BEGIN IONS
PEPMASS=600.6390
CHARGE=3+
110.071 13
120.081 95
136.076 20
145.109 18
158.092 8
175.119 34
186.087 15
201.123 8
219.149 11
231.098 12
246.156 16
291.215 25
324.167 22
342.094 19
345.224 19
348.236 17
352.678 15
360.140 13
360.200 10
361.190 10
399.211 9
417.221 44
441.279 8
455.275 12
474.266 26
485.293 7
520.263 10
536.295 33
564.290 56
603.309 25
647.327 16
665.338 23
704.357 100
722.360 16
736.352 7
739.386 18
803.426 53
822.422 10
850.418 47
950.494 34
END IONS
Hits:
#1 (+144.10)-GASGFTGQFVTEEVAR	99%
Molecular formula: C76[13C]3H122N21[15N]O26
Calculated monoisotopic mass: 1798.8972 Da
Precursor mass error: -1.1 ppm
Intensity explained: 79%
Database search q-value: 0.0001
Source protein: Saccharopine dehydrogenase-like oxidoreductase (Sccpdh, Q8R127)
Protein positions: 14-29
Species: Mus musculus
Specificity: one end was not made by the enzyme
Order taken from the database: G1-S3
Interpreted peaks: Imm-F 120.081, intact tag 145.109, y1-NH3 158.092, y1 175.119, int(GQ) 186.087, int(VT) 201.123, int(TE) 231.098, y2 246.156, y3 345.224, y6^2+ 352.678, int(TEE) 360.140, b3 360.200, b4-H2O 399.211, b4 417.221, y4 474.266, a5 536.295, b5 564.290, y5 603.309, b6-H2O 647.327, b6 665.338, y6 704.357, b7 722.360, y7 803.426, a8 822.422, b8 850.418, y8 950.494

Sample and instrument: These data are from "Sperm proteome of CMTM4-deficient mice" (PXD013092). The sample under study is from Mus musculus. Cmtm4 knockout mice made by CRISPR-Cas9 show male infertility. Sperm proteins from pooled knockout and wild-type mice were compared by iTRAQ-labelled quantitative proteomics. Recorded for this sample: material: sperm; itraq mix: Cmtm4 knockout and wild type. Peptides were produced with trypsin as the protease. The peptides were measured on Q Exactive.